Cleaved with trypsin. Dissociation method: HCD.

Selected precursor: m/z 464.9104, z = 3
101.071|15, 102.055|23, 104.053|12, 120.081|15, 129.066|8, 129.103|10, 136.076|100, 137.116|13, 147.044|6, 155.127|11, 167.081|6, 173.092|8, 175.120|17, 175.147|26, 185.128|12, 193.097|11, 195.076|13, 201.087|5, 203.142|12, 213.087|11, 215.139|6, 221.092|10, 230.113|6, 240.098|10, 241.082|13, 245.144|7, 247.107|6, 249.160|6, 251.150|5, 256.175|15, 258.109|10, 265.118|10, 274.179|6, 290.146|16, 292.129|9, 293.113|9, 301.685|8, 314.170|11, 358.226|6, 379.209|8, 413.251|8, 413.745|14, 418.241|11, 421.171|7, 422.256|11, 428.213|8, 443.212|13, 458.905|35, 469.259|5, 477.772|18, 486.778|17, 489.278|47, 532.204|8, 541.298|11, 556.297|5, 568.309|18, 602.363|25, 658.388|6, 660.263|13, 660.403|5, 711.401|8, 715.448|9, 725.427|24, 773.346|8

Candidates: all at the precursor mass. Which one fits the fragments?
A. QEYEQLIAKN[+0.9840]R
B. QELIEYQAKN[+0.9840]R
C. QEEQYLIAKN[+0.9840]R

Option A: QEYEQLIAKN[+0.9840]R. b and y ion matches: 14 for A, 7 for B and 11 for C.

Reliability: 0.99
Fragment matches:
136.08  immonium Y
489.28  y4
458.91  prec-H2O+++
602.36  y5
102.06  immonium E
568.31  y9++
477.77  y8-H2O++
486.78  y8++
175.12  y1
290.15  y2
101.07  a1
413.75  y7-NH3++
660.26  b5-H2O
241.08  b2-NH3
185.13  int(IA)
422.26  y7++
418.24  y3
240.10  b2-H2O
258.11  b2
265.12  int(EY-CO)
715.45  y6
293.11  int(EY)
379.21  y9+++
301.69  y5++
532.20  b4-H2O
773.35  b6-H2O
245.14  y4++
421.17  b3
358.23  y6++
230.11  a2